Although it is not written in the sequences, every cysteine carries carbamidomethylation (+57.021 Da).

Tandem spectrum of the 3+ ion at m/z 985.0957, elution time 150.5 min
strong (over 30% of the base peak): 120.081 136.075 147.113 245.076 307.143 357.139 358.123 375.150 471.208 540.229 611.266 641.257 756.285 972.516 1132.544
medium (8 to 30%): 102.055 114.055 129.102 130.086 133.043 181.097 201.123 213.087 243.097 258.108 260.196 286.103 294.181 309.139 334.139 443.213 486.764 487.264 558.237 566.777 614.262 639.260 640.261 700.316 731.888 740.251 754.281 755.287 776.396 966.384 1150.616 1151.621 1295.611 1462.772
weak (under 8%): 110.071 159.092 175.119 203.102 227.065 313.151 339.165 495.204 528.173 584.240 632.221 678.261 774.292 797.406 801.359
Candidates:
#1 (ac)-AEDLSAATSYTEDDFYCPVCQEVLK (confidence 0.99)
Formula: C127H189N29O48S2; Calculated mass: 2952.2681 Da; Error: -1.0 ppm; Explained intensity: 57%; Stretches of unproven order: S9-F15, P18-V19, C20-V23
Interpreted peaks: 102.055 imm. E; 114.055 b(1); 120.081 imm. F; 129.102 y(1)-H2O; 130.086 y(1)-NH3; 133.043 imm. C(cam); 136.075 imm. Y; 147.113 y(1); 201.123 int. LS; 227.065 int. ED-H2O; 243.097 b(2); 245.076 int. ED; 258.108 int. QE; 260.196 y(2); 358.123 b(3); 443.213 a(4); 471.208 b(4); 486.764 y(8)++; 540.229 b(5)-H2O; 558.237 b(5); 566.777 y(9)++; 611.266 b(6)-H2O; 614.262 int. PVCQE; 700.316 b(7); 776.396 y(6); 801.359 b(8); 972.516 y(8); 1132.544 y(9); 1295.611 y(10)

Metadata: Sample: Homo sapiens. Digested with trypsin. Fragmented by HCD.